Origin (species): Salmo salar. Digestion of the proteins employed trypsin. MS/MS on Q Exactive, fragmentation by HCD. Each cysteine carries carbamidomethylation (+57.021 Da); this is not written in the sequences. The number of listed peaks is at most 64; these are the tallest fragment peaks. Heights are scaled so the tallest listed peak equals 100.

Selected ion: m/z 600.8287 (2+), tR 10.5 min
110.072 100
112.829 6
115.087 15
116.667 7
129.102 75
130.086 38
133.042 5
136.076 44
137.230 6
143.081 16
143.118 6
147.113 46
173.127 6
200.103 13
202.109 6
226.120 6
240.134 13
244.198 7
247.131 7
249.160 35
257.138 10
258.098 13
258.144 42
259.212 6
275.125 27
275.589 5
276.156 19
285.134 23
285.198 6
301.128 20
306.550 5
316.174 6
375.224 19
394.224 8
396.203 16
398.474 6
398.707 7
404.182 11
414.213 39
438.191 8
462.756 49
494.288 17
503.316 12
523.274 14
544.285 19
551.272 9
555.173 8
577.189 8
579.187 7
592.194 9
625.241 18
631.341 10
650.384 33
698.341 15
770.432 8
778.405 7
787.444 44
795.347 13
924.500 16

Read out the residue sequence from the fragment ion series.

A neutral mass of 1199.643 Da follows from the precursor at m/z 600.8287 with charge 2+.

Reading from the C-terminal end, the y series starts at water plus a proton (19.018):
y1 147.113: +128.095 = K
y2 276.156: +129.043 = E
y3 375.224: +99.068 = V
y4 503.316: +128.092 = K
y5 650.384: +147.068 = F
y6 787.444: +137.060 = H
y7 924.500: +137.056 = H
Intact peptide (MH+) less the final y ion: 276.15 = tentatively L/I + Y, order unknown

The b ladder begins at 1.007 (a proton) and is read from the N-terminus:
b? 414.213: +413.206 = an unresolved gap
b? 551.272: +137.059 = H
b? 698.341: +147.069 = F

From these steps alone: <276.15>HHFKVEK.

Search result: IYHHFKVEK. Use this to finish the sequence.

276.15 Da is IY, whose residues add up to 276.147.
Its calculated mass is 1199.645 Da, and the precursor gives 1199.643.

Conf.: 99%
Explained peaks:
immonium H: 110.072
y1-H2O: 129.102
y1-NH3: 130.086
immonium Y: 136.076
y1: 147.113
int. HH-CO: 247.131
a2: 249.160
int. HF-CO: 257.138
y2-H2O: 258.144
int. HH: 275.125
y2: 276.156
int. HF: 285.134
int. YH: 301.128
y3: 375.224
y6++: 394.224
b3-H2O: 396.203
b3: 414.213
int. YHH: 438.191
y7++: 462.756
y4: 503.316
a4: 523.274
y8++: 544.285
b4: 551.272
y5: 650.384
b5: 698.341
y6: 787.444
y7: 924.500